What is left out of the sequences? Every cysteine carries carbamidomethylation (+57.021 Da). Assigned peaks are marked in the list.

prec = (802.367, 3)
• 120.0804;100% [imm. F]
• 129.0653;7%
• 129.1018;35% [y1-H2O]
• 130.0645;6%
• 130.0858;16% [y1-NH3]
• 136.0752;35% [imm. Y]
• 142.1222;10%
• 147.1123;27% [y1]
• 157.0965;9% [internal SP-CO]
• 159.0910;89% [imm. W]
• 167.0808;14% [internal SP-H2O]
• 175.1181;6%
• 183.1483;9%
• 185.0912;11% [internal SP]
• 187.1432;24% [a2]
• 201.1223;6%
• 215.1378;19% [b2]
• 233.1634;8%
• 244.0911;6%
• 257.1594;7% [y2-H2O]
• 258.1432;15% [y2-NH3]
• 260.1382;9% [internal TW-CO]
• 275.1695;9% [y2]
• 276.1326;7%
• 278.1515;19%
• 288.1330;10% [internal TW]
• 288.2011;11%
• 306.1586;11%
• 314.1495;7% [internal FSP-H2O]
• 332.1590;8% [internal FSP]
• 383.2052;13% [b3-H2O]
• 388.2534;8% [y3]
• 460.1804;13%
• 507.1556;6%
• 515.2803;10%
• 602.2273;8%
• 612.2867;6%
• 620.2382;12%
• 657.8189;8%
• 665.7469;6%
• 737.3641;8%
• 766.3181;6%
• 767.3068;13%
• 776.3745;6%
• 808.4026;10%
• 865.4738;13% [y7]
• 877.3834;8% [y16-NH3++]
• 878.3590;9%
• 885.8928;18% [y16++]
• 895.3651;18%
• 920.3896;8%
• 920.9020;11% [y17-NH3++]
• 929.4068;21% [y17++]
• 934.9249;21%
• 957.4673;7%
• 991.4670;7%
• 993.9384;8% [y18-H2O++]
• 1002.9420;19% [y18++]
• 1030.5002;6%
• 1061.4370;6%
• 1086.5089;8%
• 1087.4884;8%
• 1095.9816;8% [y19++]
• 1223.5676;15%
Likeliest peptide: LTWFSPEDDGGSPITNYVIQK, carrying a calcium ion in place of two protons (+37.947 Da) at an undetermined site, probability 0.40

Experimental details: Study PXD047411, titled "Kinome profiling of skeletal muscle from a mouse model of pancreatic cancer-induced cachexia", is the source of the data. Species sampled: Mus musculus. The protein sample was treated with trypsin for digestion. MS/MS on Q Exactive HF, fragmentation by HCD.